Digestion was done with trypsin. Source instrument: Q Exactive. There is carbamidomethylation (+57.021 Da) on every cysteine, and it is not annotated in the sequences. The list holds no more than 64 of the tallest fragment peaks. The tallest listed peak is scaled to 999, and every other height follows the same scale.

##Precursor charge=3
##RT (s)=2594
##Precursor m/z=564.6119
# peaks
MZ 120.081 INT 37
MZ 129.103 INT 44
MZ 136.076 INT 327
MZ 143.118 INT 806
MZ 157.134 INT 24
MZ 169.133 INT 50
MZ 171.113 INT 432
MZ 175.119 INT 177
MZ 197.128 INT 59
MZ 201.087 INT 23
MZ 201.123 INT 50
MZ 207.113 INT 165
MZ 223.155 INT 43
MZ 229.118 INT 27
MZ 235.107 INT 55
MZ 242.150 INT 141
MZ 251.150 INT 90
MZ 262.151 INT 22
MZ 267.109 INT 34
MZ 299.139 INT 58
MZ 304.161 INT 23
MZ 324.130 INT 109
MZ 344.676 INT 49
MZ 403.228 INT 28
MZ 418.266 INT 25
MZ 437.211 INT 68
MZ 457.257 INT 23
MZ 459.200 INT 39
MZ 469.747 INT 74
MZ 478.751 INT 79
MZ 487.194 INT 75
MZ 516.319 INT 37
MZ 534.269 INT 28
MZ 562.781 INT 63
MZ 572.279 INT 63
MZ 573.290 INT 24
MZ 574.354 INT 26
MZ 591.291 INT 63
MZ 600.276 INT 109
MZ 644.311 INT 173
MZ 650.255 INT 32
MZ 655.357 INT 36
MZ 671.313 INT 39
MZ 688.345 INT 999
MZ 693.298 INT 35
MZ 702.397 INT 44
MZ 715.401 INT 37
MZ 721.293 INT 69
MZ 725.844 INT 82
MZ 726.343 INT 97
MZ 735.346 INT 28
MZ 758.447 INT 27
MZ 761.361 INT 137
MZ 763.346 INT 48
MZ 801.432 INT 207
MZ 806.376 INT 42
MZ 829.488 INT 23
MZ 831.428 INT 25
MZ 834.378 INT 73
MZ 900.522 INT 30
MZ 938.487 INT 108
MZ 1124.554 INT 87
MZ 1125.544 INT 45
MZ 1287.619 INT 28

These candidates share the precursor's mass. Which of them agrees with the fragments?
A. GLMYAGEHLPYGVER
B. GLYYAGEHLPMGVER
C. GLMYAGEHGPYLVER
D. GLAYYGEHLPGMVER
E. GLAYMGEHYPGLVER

Which one? D, GLAYYGEHLPGMVER. Looking at matched b and y ions, we get 5 for A, 14 for B, 6 for C, 18 for D and 10 for E.

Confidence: secure
Peak identities:
imm Y 136.076
a(2) 143.118
b(2) 171.113
y(1) 175.119
int. VE-CO 201.123
int. AY-CO 207.113
int. HL-CO 223.155
int. VE 229.118
int. AY 235.107
b(3) 242.150
int. HL 251.150
int. EH 267.109
y(2) 304.161
int. GEH 324.130
y(6)++ 344.676
y(3) 403.228
y(8)++ 469.747
int. YGEH 487.194
y(4) 534.269
y(10)++ 562.781
y(5) 591.291
y(11)++ 644.311
y(6)-NH3 671.313
y(6) 688.345
y(12)++ 725.844
y(12)++ isotope 726.343
y(13)++ 761.361
y(7) 801.432
y(8) 938.487
y(10) 1124.554
y(11) 1287.619